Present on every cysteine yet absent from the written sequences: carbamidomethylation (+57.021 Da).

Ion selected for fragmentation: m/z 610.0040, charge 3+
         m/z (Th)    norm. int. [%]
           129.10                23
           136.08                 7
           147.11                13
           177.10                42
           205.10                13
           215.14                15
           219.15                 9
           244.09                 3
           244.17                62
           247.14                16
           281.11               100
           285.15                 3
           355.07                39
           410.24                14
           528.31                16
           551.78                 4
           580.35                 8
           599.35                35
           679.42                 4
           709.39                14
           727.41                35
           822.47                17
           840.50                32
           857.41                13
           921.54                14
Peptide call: GFTGVGLNEILQAANVPK
Assignment confidence: fairly confident, 90%
Precursor mass error: +0.6 ppm
Intensity explained: 53%
Bond coverage: 7 of 17
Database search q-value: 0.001
Protein: Transcriptional regulator, TetR family (PP_2475, Q88K18)
Order not shown by the fragments: G1-F2, T3-I10, A14-V16
Annotation: 129.10 = y1-H2O, 147.11 = y1, 177.10 = a2, 205.10 = b2, 244.09 = int NE, 244.17 = y2, 285.15 = int GLN, 528.31 = y5, 599.35 = y6, 727.41 = y7, 840.50 = y8, 857.41 = b9-H2O

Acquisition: Sample from Pseudomonas putida KT2440. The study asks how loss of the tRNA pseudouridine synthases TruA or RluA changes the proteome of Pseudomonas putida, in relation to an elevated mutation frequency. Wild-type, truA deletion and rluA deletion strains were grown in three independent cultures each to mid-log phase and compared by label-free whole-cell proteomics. Conditions of this sample: strain: PaW85 (KT2440 isogenic); material: whole cells; genotype: wild type; medium: M9 glucose + casamino acids; time: mid-log phase. Protein digestion was performed with trypsin. The peptides were measured on LTQ Orbitrap XL.